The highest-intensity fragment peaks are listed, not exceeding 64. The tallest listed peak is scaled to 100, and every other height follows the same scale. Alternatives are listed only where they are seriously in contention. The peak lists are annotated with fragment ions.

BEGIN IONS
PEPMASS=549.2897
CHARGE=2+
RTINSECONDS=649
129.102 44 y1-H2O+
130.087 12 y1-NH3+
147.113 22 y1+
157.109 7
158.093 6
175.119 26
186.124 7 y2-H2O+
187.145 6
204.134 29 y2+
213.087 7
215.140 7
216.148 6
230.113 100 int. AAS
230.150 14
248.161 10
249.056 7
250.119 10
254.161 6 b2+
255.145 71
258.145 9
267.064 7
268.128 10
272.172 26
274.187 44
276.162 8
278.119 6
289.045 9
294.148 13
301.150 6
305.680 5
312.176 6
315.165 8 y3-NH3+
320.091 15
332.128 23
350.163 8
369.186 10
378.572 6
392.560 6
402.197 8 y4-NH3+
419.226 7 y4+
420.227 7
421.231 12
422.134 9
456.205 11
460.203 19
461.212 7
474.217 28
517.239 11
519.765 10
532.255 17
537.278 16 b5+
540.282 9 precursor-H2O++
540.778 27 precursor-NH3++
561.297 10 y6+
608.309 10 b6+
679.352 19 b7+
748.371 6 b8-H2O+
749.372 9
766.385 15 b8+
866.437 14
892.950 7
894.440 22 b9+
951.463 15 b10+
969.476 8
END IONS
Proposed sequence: RPAPDAASQGK
Confidence: 99%
Close rivals: none
Mods: none
Monoisotopic mass: 1096.5625 Da
Error: +2.1 ppm
Backbone bonds with an ion: 7 of 10
Precursor neutral mass: 1096.565 Da

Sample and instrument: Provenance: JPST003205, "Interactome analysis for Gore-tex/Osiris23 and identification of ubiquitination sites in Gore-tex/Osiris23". Sample origin: Drosophila melanogaster. Sample conditions: strain: Schneider 2 (S2) cells; material: cultured cells; medium: Sf-900II serum-free medium. The digestion used trypsin.